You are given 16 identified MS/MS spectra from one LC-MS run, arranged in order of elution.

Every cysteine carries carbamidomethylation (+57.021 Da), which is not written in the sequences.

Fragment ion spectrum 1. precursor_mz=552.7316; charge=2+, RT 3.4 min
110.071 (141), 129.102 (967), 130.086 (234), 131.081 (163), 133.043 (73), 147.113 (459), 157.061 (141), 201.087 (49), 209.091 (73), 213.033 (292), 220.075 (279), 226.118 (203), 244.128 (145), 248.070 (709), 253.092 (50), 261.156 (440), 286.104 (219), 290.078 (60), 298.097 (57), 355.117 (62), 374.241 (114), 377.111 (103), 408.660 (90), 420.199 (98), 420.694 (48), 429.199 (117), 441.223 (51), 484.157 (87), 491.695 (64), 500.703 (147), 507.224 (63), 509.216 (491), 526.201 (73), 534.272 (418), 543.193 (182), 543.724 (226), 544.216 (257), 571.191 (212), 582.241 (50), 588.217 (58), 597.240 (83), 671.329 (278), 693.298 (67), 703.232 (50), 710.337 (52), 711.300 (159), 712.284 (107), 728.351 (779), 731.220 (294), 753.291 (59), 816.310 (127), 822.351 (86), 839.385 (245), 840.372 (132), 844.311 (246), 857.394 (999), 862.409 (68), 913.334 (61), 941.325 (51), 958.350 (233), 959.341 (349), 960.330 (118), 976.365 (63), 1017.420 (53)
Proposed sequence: SCEGHCLNK (99%)
Precursor mass error: -0.2 ppm | Matched intensity: 76% | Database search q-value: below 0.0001
Annotation: 857.39: y7, 129.10: y1-H2O, 728.35: y6, 248.07: b2, 509.22: y8^2, 147.11: y1, 261.16: y2, 534.27: y4, 731.22: b6, 220.08: a2, 671.33: y5, 544.22: precursor-NH3^2, 844.31: b7, 839.39: y7-H2O, 130.09: y1-NH3, 958.35: b8, 543.72: precursor-H2O^2, 286.10: b5^2, 571.19: b5, 500.70: y8-NH3^2, 244.13: y2-NH3, 110.07: immonium H, 840.37: y7-NH3, 816.31: a7, 429.20: y7^2, 374.24: y3, 377.11: b3, 420.20: y7-H2O^2, 133.04: immonium C(cam), 355.12: GHC internal, 290.08: CE internal, 298.10: HC internal, 1017.42: y8, 941.33: b8-NH3, 703.23: a6

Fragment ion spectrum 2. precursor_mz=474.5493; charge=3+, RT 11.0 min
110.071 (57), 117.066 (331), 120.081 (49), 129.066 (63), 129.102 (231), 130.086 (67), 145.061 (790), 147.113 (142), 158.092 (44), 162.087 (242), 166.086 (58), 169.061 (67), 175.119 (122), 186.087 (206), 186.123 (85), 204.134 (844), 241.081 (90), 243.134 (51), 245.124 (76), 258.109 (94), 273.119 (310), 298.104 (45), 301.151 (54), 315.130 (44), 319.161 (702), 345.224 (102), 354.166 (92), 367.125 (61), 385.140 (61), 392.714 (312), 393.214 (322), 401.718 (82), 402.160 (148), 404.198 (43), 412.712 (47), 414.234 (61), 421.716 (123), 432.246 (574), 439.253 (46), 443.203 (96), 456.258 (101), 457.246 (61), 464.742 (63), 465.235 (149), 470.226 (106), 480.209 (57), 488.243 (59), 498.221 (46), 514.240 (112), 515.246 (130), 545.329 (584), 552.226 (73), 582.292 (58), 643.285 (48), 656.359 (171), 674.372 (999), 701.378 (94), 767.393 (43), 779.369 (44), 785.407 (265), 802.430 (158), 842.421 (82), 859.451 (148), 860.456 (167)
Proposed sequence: HSAFAENIEEM[+15.9949]K (90%)
Precursor mass error: -2.3 ppm | Matched intensity: 8% | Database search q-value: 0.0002
Annotation: 129.10: y1-H2O, 147.11: y1, 514.24: b5, 443.20: b4, 552.23: y4, 130.09: y1-NH3, 110.07: immonium H, 120.08: immonium F, 643.29: b6, 779.37: y6
Probably mixed in: SGQELLDGK/2 at m/z 473.74, with 145.06: b2, 204.13: y2, 273.12: b3, 319.16: y3, 402.16: b4, 432.25: y4, 515.25: b5, 545.33: y5, 674.37: y6, 802.43: y7, 859.45: y8

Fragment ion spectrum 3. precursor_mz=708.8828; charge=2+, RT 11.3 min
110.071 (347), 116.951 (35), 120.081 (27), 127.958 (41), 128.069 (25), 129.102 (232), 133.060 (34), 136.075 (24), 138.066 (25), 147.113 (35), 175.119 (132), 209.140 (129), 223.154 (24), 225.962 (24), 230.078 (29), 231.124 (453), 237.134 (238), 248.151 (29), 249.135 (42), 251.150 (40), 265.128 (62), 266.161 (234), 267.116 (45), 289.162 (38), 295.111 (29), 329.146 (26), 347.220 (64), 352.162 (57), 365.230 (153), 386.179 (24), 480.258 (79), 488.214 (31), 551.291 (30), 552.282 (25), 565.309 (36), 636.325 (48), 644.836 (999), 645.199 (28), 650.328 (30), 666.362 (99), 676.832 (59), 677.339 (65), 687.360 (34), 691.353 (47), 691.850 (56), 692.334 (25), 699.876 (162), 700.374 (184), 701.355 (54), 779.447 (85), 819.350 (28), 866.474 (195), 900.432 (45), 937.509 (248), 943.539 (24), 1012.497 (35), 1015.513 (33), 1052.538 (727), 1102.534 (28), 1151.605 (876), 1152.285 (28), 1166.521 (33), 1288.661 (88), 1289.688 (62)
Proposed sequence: KHVDASLTYINR (99%)
Precursor mass error: -0.8 ppm | Matched intensity: 73% | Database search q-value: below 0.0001
Annotation: 644.84: y11^2, 1151.61: y10, 1052.54: y9, 110.07: immonium H, 937.51: y8, 237.13: HV internal, 266.16: b2, 866.47: y7, 700.37: precursor-NH3^2, 699.88: precursor-H2O^2, 365.23: b3, 175.12: y1, 209.14: HV-CO internal, 666.36: y5, 1288.66: y11, 779.45: y6, 480.26: b4, 347.22: b3-H2O, 352.16: HVD internal, 636.33: y11-NH3^2, 249.14: b2-NH3, 289.16: y2, 565.31: y4, 1015.51: b9, 551.29: b5, 248.15: b2-H2O, 136.08: immonium Y

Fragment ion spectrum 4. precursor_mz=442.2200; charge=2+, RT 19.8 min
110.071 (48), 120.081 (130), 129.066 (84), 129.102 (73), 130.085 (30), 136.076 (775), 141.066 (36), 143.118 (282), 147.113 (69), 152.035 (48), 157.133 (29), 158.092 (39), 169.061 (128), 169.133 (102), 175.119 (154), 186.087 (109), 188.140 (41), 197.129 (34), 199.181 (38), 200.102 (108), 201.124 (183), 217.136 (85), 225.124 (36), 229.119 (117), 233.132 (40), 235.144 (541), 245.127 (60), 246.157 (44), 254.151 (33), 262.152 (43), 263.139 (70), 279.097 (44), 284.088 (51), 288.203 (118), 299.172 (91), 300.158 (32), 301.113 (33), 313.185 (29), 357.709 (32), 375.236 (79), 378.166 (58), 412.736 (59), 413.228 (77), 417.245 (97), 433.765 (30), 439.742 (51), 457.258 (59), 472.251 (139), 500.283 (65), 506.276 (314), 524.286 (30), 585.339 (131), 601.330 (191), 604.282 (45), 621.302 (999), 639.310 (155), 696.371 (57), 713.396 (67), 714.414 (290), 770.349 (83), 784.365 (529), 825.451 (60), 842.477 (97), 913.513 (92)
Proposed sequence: VYDMLSR (99%)
Precursor mass error: -1.7 ppm | Matched intensity: 50% | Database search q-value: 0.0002
Annotation: 621.30: y5, 136.08: immonium Y, 235.14: a2, 784.37: y6, 506.28: y4, 201.12: LS internal, 175.12: y1, 375.24: y3, 263.14: b2, 245.13: b2-H2O, 378.17: b3, 604.28: b5-H2O, 279.10: YD internal, 262.15: y2, 158.09: y1-NH3

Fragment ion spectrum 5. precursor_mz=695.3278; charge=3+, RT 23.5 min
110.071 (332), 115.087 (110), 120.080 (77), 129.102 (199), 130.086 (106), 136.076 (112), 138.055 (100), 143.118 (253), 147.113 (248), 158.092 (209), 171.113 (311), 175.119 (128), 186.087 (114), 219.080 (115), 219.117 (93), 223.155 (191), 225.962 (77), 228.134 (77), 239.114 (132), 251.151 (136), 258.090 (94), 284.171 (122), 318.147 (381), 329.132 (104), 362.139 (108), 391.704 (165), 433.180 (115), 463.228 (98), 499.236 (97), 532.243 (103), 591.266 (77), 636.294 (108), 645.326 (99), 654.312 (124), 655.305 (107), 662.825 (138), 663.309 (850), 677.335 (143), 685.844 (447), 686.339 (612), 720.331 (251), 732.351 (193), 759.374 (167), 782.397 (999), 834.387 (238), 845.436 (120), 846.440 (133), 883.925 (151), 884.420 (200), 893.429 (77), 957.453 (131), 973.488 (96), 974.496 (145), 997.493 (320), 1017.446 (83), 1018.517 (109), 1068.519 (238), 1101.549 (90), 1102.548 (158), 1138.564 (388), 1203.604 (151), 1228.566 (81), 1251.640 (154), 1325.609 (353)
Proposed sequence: VAM[+15.9949]VDINPCASQPCQLHK (99%)
Precursor mass error: -1.6 ppm | Matched intensity: 61% | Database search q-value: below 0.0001
Annotation: 782.40: y6, 663.31: y11^2, 318.15: b3, 1325.61: y11, 110.07: immonium H, 997.49: y8, 171.11: b2, 143.12: a2, 720.33: y12^2, 147.11: y1, 1068.52: y9, 834.39: y14^2, 884.42: y15^2 M+1, 129.10: y1-H2O, 223.16: LH-CO internal, 759.37: b7, 391.70: y6^2, 883.93: y15^2, 251.15: LH internal, 957.45: y16^2, 654.31: y11-H2O^2, 284.17: y2, 219.08: AM[+15.9949] internal, 362.14: M[+15.9949]VD internal, 636.29: PCQLH internal, 130.09: y1-NH3, 532.24: b5, 645.33: b6, 499.24: PCQL internal, 258.09: PC internal, 1228.57: y10, 228.13: IN internal, 893.43: y7-NH3

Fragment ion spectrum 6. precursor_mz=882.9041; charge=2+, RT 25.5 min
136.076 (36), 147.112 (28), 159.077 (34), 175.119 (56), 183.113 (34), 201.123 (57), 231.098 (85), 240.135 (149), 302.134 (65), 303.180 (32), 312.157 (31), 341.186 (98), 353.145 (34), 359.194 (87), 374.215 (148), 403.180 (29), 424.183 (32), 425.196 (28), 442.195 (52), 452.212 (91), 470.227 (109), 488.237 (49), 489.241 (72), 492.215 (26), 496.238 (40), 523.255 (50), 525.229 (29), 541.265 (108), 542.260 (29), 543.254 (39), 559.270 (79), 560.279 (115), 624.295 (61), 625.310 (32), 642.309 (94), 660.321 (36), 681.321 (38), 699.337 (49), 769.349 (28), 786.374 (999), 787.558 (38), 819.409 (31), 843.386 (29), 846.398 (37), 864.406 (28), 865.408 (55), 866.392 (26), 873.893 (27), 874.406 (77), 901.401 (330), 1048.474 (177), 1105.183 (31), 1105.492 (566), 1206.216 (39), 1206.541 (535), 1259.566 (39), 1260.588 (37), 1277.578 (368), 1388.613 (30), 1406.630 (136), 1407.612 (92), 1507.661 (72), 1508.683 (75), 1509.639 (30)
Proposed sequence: GTVTEATGFDPEADAQR (99%)
Precursor mass error: -1.5 ppm | Matched intensity: 82% | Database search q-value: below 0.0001
Annotation: 786.37: y7, 1105.49: y10, 1206.54: y11, 1277.58: y12, 901.40: y8, 1048.47: y9, 240.14: b3-H2O, 374.22: y3, 1406.63: y13, 560.28: y5, 470.23: b5-H2O, 541.27: b6-H2O, 341.19: b4-H2O, 642.31: b7-H2O, 359.19: b4, 231.10: TE internal, 559.27: b6, 489.24: y4, 1507.66: y14, 302.13: TEA internal, 201.12: TV internal, 175.12: y1, 442.20: y8-H2O^2, 488.24: b5, 699.34: b8-H2O, 543.25: y5-NH3, 1259.57: y12-H2O, 846.40: b9-H2O, 660.32: b7, 183.11: TV-H2O internal, 159.08: b2, 303.18: y2, 1388.61: y13-H2O, 403.18: TEAT internal, 864.41: b9, 769.35: y7-NH3, 873.89: precursor-H2O^2

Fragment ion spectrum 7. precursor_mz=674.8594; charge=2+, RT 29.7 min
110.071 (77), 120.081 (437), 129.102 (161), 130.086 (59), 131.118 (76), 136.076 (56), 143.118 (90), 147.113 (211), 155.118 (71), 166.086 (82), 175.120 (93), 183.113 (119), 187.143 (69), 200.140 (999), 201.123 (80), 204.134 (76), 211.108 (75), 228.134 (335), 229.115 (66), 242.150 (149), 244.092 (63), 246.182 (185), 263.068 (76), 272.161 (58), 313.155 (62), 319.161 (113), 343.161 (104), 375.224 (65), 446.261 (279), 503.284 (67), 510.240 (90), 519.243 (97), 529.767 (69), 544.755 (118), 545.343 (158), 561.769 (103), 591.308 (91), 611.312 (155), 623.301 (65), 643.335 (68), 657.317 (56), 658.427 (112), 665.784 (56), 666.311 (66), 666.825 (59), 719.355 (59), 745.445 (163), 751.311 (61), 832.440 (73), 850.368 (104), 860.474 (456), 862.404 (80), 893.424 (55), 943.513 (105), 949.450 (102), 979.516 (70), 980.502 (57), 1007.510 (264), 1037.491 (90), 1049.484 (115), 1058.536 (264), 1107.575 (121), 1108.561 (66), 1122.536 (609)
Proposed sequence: LQQFIEVESQK (90%)
Precursor mass error: +0.6 ppm | Matched intensity: 15% | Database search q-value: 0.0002
Annotation: 120.08: immonium F, 147.11: y1, 129.10: y1-H2O, 242.15: b2, 1107.58: y9, 832.44: y7, 979.52: y8, 719.36: y6, 130.09: y1-NH3
Probably mixed in: NLDM[+15.9949]DSIVAEVK/2 at m/z 675.33, with 228.13: b2, 246.18: y2, 343.16: b3, 375.22: y3, 446.26: y4, 745.45: y7, 860.47: y8, 1007.51: y9, 1122.54: y10

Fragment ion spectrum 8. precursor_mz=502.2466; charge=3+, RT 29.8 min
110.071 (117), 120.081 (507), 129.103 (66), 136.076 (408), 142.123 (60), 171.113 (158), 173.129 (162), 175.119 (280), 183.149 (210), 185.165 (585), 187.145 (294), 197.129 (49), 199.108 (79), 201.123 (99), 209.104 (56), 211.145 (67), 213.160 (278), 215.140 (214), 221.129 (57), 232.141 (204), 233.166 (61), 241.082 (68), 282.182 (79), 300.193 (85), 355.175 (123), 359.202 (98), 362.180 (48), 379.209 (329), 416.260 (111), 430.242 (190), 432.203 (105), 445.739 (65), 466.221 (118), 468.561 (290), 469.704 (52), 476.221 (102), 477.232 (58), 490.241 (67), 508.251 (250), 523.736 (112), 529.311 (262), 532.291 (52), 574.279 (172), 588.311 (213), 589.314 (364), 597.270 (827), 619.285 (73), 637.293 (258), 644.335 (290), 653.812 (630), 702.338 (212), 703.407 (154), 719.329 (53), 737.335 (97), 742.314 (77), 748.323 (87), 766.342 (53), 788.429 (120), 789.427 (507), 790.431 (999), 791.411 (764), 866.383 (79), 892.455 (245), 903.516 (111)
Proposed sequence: TPIFDRPSDWDR (99%)
Precursor mass error: +4.9 ppm | Matched intensity: 26% | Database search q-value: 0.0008
Annotation: 597.27: y9^2, 653.81: y10^2, 120.08: immonium F, 468.56: y11^3, 175.12: y1, 702.34: y11^2, 171.11: a2, 466.22: y7^2, 523.74: y8^2, 476.22: y3, 199.11: b2, 532.29: IFDR internal
Probably mixed in: FFHAAYEEEFGR/3 at m/z 501.56, with 232.14: y2, 379.21: y3, 432.20: b3, 508.25: y4, 574.28: b5, 637.29: y5, 737.34: b6, 866.38: b7

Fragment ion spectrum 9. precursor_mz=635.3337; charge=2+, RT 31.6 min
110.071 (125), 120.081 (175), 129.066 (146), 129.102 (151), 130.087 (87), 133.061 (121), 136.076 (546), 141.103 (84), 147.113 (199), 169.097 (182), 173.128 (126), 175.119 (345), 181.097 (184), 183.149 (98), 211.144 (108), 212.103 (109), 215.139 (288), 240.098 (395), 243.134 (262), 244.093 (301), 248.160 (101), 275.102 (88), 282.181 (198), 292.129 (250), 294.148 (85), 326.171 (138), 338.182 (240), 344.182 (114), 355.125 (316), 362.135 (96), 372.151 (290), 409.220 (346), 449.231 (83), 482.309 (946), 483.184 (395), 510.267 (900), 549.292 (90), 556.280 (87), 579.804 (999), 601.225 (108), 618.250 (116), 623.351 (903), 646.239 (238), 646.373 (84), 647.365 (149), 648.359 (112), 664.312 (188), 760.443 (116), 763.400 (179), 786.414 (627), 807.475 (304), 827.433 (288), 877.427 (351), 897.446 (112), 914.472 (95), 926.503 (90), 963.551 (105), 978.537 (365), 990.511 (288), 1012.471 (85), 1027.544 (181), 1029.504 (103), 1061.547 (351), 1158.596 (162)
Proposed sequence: YQGNPLDPPLR (90%)
Precursor mass error: +1.2 ppm | Matched intensity: 18% | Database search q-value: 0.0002
Annotation: 482.31: y4, 136.08: immonium Y, 978.54: y9, 175.12: y1, 807.48: y7, 292.13: b2, 275.10: b2-NH3
Probably mixed in: IETVGTLYVM[+15.9949]K/2 at m/z 635.34, with 147.11: y1, 243.13: b2, 294.15: y2, 344.18: b3, 556.28: y4, 827.43: y7, 926.50: y8, 1027.54: y9

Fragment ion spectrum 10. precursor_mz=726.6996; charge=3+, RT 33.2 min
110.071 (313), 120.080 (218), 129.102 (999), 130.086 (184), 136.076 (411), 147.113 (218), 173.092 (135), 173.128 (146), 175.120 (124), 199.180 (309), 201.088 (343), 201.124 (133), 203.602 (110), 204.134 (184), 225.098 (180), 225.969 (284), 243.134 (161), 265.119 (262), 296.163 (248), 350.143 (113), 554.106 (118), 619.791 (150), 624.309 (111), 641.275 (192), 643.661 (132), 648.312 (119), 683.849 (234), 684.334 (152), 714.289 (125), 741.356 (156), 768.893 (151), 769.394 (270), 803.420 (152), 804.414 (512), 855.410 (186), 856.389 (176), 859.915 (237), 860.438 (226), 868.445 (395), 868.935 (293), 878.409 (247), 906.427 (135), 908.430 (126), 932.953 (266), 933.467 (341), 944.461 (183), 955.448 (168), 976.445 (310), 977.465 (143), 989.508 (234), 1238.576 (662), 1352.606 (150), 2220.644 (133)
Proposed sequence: EALEQAGLKPADVDCVAYTK (99%)
Precursor mass error: +4.4 ppm | Matched intensity: 55% | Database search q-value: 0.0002
Annotation: 129.10: y1-H2O, 1238.58: y11, 804.41: y15^2, 136.08: immonium Y, 868.45: y16^2, 201.09: b2, 769.39: y14^2 M+1, 932.95: y17^2, 265.12: YT internal, 296.16: b3-H2O, 859.92: y16-NH3^2, 683.85: y12^2, 989.51: y18^2, 147.11: y1, 130.09: y1-NH3, 856.39: y7, 955.45: y8, 243.13: LE internal, 741.36: y6, 768.89: y14^2, 619.79: y11^2, 173.09: a2, 624.31: b6-H2O

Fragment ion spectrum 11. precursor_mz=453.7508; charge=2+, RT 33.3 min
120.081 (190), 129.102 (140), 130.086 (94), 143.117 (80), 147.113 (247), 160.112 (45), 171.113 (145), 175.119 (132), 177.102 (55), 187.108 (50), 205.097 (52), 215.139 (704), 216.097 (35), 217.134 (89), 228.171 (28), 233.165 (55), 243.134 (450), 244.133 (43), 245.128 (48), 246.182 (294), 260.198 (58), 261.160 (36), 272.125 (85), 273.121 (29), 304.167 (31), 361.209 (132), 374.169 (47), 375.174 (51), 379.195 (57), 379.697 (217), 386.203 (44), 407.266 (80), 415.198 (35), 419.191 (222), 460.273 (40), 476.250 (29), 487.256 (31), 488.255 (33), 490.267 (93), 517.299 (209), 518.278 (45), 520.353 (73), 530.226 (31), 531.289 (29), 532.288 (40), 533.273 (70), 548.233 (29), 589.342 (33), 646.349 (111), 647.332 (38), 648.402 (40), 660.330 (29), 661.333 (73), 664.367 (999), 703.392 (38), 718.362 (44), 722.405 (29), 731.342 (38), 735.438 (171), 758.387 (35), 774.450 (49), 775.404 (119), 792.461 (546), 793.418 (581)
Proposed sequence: IEFGVDVK (99%)
Precursor mass error: +1.3 ppm | Matched intensity: 52% | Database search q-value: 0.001
Annotation: 664.37: y6, 215.14: a2, 243.13: b2, 246.18: y2, 147.11: y1, 419.19: FGVD internal, 517.30: y5, 120.08: immonium F, 129.10: y1-H2O, 361.21: y3, 775.40: y7-H2O, 130.09: y1-NH3, 272.13: GVD internal, 177.10: FG-CO internal, 205.10: FG internal, 460.27: y4, 304.17: FGV internal, 228.17: y2-H2O

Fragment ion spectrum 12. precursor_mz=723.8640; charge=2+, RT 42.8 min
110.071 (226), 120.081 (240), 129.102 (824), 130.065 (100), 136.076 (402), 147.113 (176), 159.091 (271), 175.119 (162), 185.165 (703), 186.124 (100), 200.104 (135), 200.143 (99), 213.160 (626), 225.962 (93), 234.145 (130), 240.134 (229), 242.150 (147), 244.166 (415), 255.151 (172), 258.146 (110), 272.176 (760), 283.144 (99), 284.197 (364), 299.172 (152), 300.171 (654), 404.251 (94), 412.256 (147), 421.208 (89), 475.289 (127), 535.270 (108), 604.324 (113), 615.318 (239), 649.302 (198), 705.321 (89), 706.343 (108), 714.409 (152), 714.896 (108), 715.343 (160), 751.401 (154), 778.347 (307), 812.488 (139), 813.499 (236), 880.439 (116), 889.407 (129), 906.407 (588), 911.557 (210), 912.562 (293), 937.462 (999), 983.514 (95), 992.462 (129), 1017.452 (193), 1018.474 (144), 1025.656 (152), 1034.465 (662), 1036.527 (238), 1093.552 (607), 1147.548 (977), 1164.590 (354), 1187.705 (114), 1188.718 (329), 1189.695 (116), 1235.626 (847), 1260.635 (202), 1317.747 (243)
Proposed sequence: WLLQQENSSWR (99%)
Precursor mass error: +5.7 ppm | Matched intensity: 28% | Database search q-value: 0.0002 | Species: Scophthalmus maximus
Annotation: 1147.55: y9, 272.18: a2, 1034.47: y8, 300.17: b2, 906.41: y7, 778.35: y6, 159.09: immonium W, 1260.64: y10, 649.30: y5, 175.12: y1, 715.34: precursor-NH3^2
Probably mixed in: KEYIVVVLEGAPK/2 at m/z 722.92, with 147.11: y1, 244.17: y2, 258.15: b2, 421.21: b3, 812.49: y8, 911.56: y9, 1187.71: y11

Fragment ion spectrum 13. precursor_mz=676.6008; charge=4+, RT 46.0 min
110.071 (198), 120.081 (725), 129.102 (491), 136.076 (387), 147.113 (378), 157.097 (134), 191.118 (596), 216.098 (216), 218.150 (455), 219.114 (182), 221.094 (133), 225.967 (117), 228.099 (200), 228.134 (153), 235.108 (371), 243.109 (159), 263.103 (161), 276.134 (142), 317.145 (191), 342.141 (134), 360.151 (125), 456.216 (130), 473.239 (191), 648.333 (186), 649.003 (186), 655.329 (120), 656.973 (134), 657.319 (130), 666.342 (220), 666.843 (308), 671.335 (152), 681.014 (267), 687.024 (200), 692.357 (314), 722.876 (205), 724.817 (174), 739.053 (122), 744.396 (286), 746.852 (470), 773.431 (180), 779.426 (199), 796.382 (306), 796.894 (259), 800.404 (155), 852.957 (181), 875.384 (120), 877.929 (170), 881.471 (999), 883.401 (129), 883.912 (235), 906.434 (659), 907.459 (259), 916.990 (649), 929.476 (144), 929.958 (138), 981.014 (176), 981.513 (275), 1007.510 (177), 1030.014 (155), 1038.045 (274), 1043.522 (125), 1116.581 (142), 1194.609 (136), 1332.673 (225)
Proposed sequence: GSTNLGVNQAGFILHSSIYASRPDAK (99%)
Precursor mass error: -1.3 ppm | Matched intensity: 58% | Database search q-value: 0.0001
Annotation: 881.47: y16^2, 120.08: immonium F, 916.99: y17^2, 129.10: y1-H2O, 218.15: y2, 136.08: immonium Y, 147.11: y1, 235.11: YA internal, 692.36: y19^3, 666.84: y12^2 M+1, 744.40: y7, 981.51: y18^2 M+1, 1038.05: y19^2, 907.46: y8, 666.34: y12^2, 216.10: TN internal, 722.88: y13^2, 228.10: b3-H2O, 779.43: y14^2, 110.07: immonium H, 473.24: b5, 852.96: y15^2, 1007.51: b20-NH3^2, 981.01: y18^2, 243.11: NQ internal, 228.13: NL internal, 276.13: AGF internal, 1194.61: y11, 157.10: GV internal, 342.14: b4-H2O, 456.22: b5-NH3, 360.15: b4

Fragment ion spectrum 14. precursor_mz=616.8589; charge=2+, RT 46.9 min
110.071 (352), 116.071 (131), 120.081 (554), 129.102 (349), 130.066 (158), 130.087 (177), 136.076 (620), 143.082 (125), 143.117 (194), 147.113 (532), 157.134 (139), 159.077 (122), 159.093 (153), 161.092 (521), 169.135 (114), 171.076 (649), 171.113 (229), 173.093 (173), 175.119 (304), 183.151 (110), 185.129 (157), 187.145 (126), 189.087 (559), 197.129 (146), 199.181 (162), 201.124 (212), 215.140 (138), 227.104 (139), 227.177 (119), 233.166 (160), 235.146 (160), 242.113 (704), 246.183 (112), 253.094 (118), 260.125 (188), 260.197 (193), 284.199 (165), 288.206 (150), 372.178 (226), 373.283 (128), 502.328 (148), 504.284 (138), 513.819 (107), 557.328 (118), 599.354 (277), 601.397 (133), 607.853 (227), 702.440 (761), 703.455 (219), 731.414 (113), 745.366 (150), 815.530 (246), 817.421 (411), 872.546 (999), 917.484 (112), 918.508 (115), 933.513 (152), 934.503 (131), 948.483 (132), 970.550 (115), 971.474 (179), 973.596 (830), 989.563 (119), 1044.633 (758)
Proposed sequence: TSATGITVELLK (99%)
Precursor mass error: +0.7 ppm | Matched intensity: 60% | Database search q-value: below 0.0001
Annotation: 872.55: y8, 973.60: y9, 702.44: y6, 1044.63: y10, 242.11: b3-H2O, 171.08: b2-H2O, 189.09: b2, 147.11: y1, 161.09: a2, 129.10: y1-H2O, 815.53: y7, 171.11: GI internal, 607.85: precursor-H2O^2, 201.12: TV internal, 143.12: GI-CO internal, 260.20: y2, 260.13: b3, 130.09: y1-NH3, 173.09: AT internal, 199.18: LL-CO internal, 502.33: y4, 197.13: IT-H2O internal, 215.14: IT internal, 601.40: y5, 373.28: y3, 187.15: IT-CO internal, 159.08: SA internal, 227.18: LL internal, 557.33: y11-H2O^2, 513.82: y10-H2O^2

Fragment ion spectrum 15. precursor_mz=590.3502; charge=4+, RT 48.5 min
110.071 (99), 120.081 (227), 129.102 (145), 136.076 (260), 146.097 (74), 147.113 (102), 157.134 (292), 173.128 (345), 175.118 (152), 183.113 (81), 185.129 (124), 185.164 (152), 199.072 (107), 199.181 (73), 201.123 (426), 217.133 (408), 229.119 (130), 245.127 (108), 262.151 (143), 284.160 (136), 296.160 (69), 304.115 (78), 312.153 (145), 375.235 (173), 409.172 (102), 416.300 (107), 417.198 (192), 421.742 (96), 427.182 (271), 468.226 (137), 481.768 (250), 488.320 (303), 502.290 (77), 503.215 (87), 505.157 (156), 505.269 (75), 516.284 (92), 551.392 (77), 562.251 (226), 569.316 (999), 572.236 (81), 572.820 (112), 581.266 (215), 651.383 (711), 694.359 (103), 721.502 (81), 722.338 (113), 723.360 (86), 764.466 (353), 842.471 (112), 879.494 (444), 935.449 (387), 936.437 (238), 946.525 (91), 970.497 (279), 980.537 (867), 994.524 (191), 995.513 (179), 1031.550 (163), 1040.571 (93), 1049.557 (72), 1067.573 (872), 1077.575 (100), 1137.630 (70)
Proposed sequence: KPVILLGSQATLPPTPVDDIRK (90%)
Precursor mass error: +1.5 ppm | Matched intensity: 14% | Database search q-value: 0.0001
Annotation: 569.32: y10^2, 129.10: y1-H2O, 842.47: y7, 416.30: y3, 147.11: y1, 421.74: y7^2, 1040.57: y9, 721.50: b7, 551.39: b5, 1137.63: y10

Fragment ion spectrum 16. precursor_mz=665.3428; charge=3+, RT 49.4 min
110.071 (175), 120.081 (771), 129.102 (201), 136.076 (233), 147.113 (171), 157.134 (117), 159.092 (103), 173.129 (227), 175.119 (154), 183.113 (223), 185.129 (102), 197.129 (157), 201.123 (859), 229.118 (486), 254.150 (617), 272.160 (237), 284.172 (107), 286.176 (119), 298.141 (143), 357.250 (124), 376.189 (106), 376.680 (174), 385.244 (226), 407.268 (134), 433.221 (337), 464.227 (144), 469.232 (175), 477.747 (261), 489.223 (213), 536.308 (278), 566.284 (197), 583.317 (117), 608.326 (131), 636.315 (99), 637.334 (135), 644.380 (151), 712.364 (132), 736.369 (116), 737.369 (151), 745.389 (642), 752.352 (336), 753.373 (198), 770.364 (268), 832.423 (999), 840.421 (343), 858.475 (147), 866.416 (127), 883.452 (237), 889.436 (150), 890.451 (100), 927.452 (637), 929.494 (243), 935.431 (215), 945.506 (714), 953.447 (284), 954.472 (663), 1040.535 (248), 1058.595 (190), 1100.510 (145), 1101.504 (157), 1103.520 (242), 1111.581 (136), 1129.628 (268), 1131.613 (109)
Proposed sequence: HGFFPPSLALSGAEAVEHK (99%)
Precursor mass error: +0.4 ppm | Matched intensity: 36% | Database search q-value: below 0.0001
Annotation: 120.08: immonium F, 954.47: b9, 927.45: y9, 840.42: y8, 433.22: b8-H2O^2, 752.35: b7-H2O, 770.36: b7, 477.75: b9^2, 1040.54: y10, 883.45: b8, 489.22: b4, 129.10: y1-H2O, 566.28: y5-NH3, 110.07: immonium H, 376.68: b7-H2O^2, 147.11: y1, 464.23: y9^2, 1111.58: y11, 712.36: y6, 583.32: y5, 284.17: y2
Probably mixed in: VTALLSPELCVK/2 at m/z 665.38, with 201.12: b2, 272.16: b3, 385.24: b4, 745.39: y6, 832.42: y7, 945.51: y8, 1058.60: y9, 1129.63: y10

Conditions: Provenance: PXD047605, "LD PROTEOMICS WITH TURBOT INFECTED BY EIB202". Sample source (organism): Scophthalmus maximus. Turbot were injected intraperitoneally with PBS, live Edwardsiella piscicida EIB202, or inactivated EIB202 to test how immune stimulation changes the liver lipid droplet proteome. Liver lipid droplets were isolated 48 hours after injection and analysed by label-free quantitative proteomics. Experimental condition: material: liver lipid droplets; time: 48 hours post-injection; treatment: PBS injection (control). Digested with trypsin. Instrument: Q Exactive HF (fragmentation by HCD).